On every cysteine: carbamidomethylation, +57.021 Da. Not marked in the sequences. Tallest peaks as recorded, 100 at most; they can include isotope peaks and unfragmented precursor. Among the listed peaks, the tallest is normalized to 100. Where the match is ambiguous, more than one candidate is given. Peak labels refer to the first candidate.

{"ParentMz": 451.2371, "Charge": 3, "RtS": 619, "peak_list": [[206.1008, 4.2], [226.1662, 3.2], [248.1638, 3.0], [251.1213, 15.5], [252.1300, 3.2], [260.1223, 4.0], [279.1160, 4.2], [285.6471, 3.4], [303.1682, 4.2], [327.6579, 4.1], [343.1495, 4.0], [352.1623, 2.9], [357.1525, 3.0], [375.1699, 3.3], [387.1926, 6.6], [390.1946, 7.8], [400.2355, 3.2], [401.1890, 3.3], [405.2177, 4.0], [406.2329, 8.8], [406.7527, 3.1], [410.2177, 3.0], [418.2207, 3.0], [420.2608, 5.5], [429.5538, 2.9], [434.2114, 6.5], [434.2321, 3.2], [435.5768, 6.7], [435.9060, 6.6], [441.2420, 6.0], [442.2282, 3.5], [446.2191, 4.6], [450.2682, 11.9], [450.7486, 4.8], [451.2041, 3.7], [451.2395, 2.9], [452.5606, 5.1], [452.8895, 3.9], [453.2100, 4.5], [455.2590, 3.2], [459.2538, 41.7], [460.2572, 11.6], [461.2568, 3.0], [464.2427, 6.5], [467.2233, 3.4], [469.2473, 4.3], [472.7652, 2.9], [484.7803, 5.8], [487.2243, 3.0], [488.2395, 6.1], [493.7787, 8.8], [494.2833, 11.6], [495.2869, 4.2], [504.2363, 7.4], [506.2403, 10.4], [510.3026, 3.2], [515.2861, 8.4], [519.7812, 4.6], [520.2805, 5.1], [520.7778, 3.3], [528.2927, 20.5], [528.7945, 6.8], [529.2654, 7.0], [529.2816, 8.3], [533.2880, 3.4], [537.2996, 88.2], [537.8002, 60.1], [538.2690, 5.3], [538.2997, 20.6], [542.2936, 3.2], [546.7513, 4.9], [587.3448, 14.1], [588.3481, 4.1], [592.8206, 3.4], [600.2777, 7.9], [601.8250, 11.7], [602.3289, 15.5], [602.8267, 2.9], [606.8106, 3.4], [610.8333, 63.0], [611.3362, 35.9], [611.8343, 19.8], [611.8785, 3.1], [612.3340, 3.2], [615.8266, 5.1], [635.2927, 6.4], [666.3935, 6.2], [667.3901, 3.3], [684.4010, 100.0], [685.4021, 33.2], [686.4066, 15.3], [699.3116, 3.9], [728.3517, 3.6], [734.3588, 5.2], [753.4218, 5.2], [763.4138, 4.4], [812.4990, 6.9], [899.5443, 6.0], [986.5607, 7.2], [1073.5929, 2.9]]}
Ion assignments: y2 +TK = 248.16; y4 +PN = 459.25; y5 +K = 587.34; y6 +P = 684.40; y7 +K = 812.50; y7^2+ = 406.75; y9 +SS = 986.56; y9^2+ = 493.78; y10 +S = 1073.59; y10^2+ = 537.30; y11^2+ +F = 610.83; b2 +MF = 279.12; y4-H2O = 441.24; y4-NH3 = 442.23; y6-H2O = 666.39; y9-H2O^2+ = 484.78; y10-H2O^2+ = 528.29; y11-H2O^2+ = 601.83; a2 = 251.12; precursor^3+ = 451.24; internal SSK = 303.17; internal SSSK = 390.19; internal PKPNT = 538.30; y4 M+1 = 460.26; y4 M+2 = 461.26; y10-H2O^2+ M+1 = 528.79; y10^2+ M+1 = 537.80; y5 M+1 = 588.35; y11-H2O^2+ M+1 = 602.33; y11-H2O^2+ M+2 = 602.83; y11^2+ M+1 = 611.34; y11^2+ M+2 = 611.83; y11^2+ M+3 = 612.33; y6 M+1 = 685.40; y6 M+2 = 686.41
Assignment: MFSSSKPKPNTK (firm, 99%)
Mods: none; Explained intensity: 68%; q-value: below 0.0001; Residues the ladder does not order: P9-N10, T11-K12

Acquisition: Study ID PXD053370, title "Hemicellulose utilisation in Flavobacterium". In terms of species, the sample is from Flavobacterium sp. F52. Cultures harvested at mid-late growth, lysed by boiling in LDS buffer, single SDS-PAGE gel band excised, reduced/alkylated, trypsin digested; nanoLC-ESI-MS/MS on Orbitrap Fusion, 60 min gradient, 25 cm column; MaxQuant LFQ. Sample details: strain: DSM2064 (UW101); material: whole cells; medium: minimal A medium with glucose. Peptides were generated by digestion with trypsin. Which instrument? Orbitrap Fusion.